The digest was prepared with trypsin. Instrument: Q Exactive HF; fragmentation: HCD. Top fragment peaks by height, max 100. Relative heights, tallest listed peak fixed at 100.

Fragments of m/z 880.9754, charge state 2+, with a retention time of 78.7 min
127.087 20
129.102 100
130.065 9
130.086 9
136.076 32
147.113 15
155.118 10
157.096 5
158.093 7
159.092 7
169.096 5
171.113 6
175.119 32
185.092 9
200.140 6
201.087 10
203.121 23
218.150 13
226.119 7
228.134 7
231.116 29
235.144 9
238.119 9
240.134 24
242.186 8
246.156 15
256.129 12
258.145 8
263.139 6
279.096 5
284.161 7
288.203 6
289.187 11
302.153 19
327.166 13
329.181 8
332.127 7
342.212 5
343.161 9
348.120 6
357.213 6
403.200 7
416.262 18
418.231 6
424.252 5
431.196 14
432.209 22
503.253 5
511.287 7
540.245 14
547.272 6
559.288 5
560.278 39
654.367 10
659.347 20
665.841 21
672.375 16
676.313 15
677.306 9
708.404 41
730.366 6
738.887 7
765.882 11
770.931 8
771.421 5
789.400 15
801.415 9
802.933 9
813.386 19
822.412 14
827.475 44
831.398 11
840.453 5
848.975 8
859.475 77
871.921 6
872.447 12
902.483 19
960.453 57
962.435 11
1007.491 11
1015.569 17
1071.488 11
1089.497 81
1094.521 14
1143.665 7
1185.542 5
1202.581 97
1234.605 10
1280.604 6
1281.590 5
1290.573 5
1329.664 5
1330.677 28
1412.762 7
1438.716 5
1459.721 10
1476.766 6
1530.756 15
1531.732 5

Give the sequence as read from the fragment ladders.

The precursor at m/z 880.9754, charge 2+, has a neutral mass of 1759.936 Da.

The y series goes from the C-terminus, and its starting value is water plus a proton (19.018):
y1 147.113: +128.095 = K
y2 218.150: +71.037 = A
y3 289.187: +71.037 = A
y4 418.231: +129.044 = E
y5 547.272: +129.041 = E
y6 676.313: +129.041 = E
y7 789.400: +113.087 = L/I
y8 902.483: +113.083 = L/I
y9 1015.569: +113.086 = L/I
y10 1143.665: +128.096 = K
y(n) 1476.766: +333.101 = a gap, perhaps M(+15.99) + W
Interval from the last y ion to the full peptide (MH+): 284.18 = a gap, perhaps K + R, or Q + R

Starting from a proton (1.007), the b series reads from the N-terminus:
b(n) 157.096: +156.089 = a gap, perhaps R, or G + V
b(n) 859.475: +702.379 = an unread stretch

b 157.096 plus y 1476.766 differs from the neutral mass plus two protons by 128.09 = K

What the steps support is <156.089>K<333.101>KLLLEEEAAK; they leave the rest open. Read L as L or I.

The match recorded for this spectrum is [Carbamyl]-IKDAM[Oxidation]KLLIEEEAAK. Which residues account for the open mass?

156.089: [Carbamyl]-I, 156.090 by calculation
333.101: DAM[Oxidation], 333.099 by calculation
Its calculated mass is 1759.939 Da, and the precursor gives 1759.936.

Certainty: highly likely
What each peak is:
ion	m/z
a1	129.102
y1-NH3	130.086
y1	147.113
b1	157.096
y2-H2O	200.140
y2	218.150
y3	289.187
y4	418.231
y5	547.272
y6	676.313
y13-NH3++	730.366
y13++	738.887
y14-CH4SO++	770.931
y7	789.400
y14++	802.933
p-CH4SO++	848.975
b7	859.475
y8	902.483
y9	1015.569
y10	1143.665
y13-CH4SO	1412.762
y13	1476.766